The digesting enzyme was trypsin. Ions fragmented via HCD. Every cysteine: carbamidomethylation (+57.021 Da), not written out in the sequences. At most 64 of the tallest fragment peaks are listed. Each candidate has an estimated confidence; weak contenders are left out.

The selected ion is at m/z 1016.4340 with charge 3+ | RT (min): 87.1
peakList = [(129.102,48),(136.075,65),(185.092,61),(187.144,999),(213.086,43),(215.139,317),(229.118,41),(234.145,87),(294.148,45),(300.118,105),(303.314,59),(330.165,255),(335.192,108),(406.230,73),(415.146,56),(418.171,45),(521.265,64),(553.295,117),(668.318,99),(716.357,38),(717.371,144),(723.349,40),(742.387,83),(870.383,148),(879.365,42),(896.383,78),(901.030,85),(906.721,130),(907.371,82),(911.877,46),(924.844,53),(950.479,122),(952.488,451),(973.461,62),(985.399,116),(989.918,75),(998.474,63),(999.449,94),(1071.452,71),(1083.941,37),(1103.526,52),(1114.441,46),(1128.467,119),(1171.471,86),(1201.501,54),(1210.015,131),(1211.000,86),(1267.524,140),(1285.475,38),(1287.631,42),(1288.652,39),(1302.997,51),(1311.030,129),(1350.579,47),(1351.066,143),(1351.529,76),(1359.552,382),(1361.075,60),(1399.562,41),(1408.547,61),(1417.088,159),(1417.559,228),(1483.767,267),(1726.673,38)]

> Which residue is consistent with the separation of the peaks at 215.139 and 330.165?
The peaks are 115.026 apart, matching aspartate (D) with residue mass 115.027.

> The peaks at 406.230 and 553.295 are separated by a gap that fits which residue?
The interval measures 147.065 and matches phenylalanine (F), residue mass 147.068.

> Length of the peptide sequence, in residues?
The peptide has 26 residues.

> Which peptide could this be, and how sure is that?
TLDPSDYNYRPYYNNGEDSDDFATSK
Probability correct: 0.99

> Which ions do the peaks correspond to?
129.102 -> y(1)-H2O, 136.075 -> immonium Y, 185.092 -> internal PS, 187.144 -> a(2), 213.086 -> internal DP, 215.139 -> b(2), 229.118 -> internal LD, 234.145 -> y(2), 300.118 -> internal DPS, 330.165 -> b(3), 335.192 -> y(3), 406.230 -> y(4), 415.146 -> internal DPSD, 553.295 -> y(5), 668.318 -> y(6), 870.383 -> y(8), 911.877 -> y(16)^2, 985.399 -> y(9), 989.918 -> y(17)^2, 1071.452 -> y(18)^2, 1114.441 -> y(10), 1128.467 -> y(19)^2, 1171.471 -> y(11), 1201.501 -> y(20)-NH3^2, 1210.015 -> y(20)^2, 1267.524 -> y(21)^2, 1311.030 -> y(22)^2, 1350.579 -> y(23)-H2O^2, 1351.066 -> y(23)-NH3^2, 1359.552 -> y(23)^2, 1399.562 -> y(13), 1408.547 -> y(24)-NH3^2, 1417.088 -> y(24)^2